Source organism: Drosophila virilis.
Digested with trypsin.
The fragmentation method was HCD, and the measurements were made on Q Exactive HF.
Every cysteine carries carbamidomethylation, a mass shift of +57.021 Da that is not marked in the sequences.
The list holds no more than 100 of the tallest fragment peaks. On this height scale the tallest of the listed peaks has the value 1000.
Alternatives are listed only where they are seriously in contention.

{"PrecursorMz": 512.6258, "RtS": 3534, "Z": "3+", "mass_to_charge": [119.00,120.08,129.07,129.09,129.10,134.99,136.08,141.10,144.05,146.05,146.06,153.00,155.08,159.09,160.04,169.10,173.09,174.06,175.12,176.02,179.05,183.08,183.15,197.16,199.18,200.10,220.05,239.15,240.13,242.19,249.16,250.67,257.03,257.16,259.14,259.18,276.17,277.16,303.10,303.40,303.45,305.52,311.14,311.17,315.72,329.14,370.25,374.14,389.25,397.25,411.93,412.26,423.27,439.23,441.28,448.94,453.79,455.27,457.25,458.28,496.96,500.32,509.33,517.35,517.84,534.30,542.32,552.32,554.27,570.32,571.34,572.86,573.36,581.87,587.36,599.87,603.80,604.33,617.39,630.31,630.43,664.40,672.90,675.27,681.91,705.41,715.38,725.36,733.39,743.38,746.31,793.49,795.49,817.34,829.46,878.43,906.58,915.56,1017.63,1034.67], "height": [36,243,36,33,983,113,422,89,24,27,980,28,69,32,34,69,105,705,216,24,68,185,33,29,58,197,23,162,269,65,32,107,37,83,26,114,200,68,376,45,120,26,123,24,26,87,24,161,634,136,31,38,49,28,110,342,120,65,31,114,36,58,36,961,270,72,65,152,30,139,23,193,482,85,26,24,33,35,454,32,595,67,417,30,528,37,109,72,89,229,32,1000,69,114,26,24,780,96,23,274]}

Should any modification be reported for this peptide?
Yes. To be listed: acetylation on the N-terminus.

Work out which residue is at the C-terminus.
R, that is, arginine.

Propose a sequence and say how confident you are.
[+42.0106]-MEAQKLYIKITR - 0.99

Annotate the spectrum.
immonium Y 136.08
a1 146.06
b1 174.06
y1 175.12
AQ internal 200.10
KL internal 242.19
LY-CO internal 249.16
y4-NH3^2 250.67
QK internal 257.16
y2-NH3 259.14
y4^2 259.18
y2 276.17
LY internal 277.16
b2 303.10
EAQ-H2O internal 311.14
y5^2 315.72
EAQ internal 329.14
QKL internal 370.25
b3 374.14
y3 389.25
y6^2 397.25
y10^3 411.93
y10^3+i 412.26
AQKL internal 441.28
y7^2 453.79
y4-NH3 500.32
y8-NH3^2 509.33
y4 517.35
y8^2 517.84
y9-H2O^2 572.86
y9-NH3^2 573.36
y9^2 581.87
y10^2 617.39
y5 630.43
y11-H2O^2 672.90
y11^2 681.91
a6 715.38
b6-H2O 725.36
b6 743.38
y6 793.49
y7 906.58
y8 1034.67